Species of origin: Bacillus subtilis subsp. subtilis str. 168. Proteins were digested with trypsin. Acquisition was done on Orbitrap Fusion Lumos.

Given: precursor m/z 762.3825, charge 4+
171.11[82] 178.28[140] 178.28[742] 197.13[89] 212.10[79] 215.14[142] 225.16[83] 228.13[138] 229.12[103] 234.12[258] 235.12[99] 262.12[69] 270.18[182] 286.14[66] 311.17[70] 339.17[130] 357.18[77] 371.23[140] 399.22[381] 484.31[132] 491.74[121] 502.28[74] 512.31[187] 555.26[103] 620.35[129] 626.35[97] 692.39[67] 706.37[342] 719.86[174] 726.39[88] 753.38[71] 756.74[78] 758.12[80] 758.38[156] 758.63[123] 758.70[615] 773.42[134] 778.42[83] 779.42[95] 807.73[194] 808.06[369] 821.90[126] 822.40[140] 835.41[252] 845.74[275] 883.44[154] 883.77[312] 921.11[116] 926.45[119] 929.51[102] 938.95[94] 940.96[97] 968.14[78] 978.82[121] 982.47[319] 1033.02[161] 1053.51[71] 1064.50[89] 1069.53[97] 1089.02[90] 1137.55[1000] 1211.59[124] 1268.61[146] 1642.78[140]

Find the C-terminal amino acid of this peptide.
Lysine, K.

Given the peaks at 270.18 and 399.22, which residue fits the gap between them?
The spacing of 129.04 matches glutamate (E), whose residue mass is 129.04.

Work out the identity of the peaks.
y4 502.28
y6 +GF 706.37
y7 +E 835.41
y8 +F 982.47
y8++ 491.74
y9 +A 1053.51
y14 1642.78
y14++ 821.90
y16++ +PH 938.95
y19++ +NVS 1089.02
y20++ +P 1137.55
y20+++ 758.70
y21+++ +F 807.73
y22+++ +N 845.74
y24+++ +EI 926.45
y25++++ +V 719.86
b2 +LG 171.11
b3 +V 270.18
b4 +E 399.22
b5 +I 512.31
b6 +N 626.35
b7 +F 773.42
b17++ 940.96
b19++ +LA 1033.02
a4 371.23
a5 484.31
parent-NH3++++ 758.12
internal PN 212.10
internal IN 228.13
internal VE 229.12
internal NF-CO 234.12
internal PH 235.12
internal NF 262.12
internal GVE 286.14
internal PNV 311.17
internal EIN-H2O 339.17
internal EIN 357.18
y21+++ iso1 808.06
y14++ iso1 822.40

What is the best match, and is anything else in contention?
LGVEINFPNVSPHPYTDLAFEGFHFAK, probability 0.99